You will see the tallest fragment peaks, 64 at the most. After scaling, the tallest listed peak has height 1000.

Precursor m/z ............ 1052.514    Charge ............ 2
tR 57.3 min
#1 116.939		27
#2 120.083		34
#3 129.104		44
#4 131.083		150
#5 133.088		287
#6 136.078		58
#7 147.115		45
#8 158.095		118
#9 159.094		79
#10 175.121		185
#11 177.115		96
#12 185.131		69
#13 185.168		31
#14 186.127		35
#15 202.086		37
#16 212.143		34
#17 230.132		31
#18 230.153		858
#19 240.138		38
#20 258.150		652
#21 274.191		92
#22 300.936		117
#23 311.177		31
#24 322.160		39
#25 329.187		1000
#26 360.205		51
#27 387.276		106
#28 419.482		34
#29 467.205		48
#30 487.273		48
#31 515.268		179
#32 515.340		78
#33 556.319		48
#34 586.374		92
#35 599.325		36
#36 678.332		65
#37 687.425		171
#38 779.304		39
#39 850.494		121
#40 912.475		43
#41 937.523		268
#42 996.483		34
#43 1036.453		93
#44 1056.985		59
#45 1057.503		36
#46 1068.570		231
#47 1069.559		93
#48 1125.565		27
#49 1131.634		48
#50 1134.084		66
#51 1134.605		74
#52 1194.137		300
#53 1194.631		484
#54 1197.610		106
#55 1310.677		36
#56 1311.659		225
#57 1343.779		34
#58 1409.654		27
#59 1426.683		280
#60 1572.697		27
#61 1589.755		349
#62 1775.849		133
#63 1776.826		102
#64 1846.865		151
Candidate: [Carbamidomethyl]-TVAWYDNEMSYTAQLVR, probability 70%; or other, probability 30%
Precursor neutral mass: 2103.013 Da
Assigned peaks:
| m/z | ion |
|---|---|
| 175.121 | y1 |
| 274.191 | y2 |
| 387.276 | y3 |
| 515.340 | y4 |
| 586.374 | y5 |
| 687.425 | y6 |
| 850.494 | y7 |
| 937.523 | y8 |
| 1068.570 | y9 |
| 1197.610 | y10 |
| 1311.659 | y11 |
| 1426.683 | y12 |
| 1589.755 | y13 |
| 1846.865 | y15 |
| 258.150 | b2 |
| 329.187 | b3 |
| 515.268 | b4 |
| 678.332 | b5 |
| 1036.453 | b8 |
| 158.095 | y1-NH3 |
| 1409.654 | y12-NH3 |
| 240.138 | b2-H2O |
| 311.177 | b3-H2O |
| 131.083 | a1 |
| 230.153 | a2 |
| 487.273 | a4 |
| 136.078 | Y immonium |
| 159.094 | W immonium |

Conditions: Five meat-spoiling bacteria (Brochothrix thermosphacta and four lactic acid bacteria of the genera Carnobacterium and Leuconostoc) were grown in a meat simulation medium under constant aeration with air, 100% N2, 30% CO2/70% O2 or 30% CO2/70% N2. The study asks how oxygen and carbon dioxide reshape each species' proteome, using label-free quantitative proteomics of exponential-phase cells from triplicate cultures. Digestion protease: trypsin. Recorded with HCD fragmentation (instrument: Q Exactive HF-X).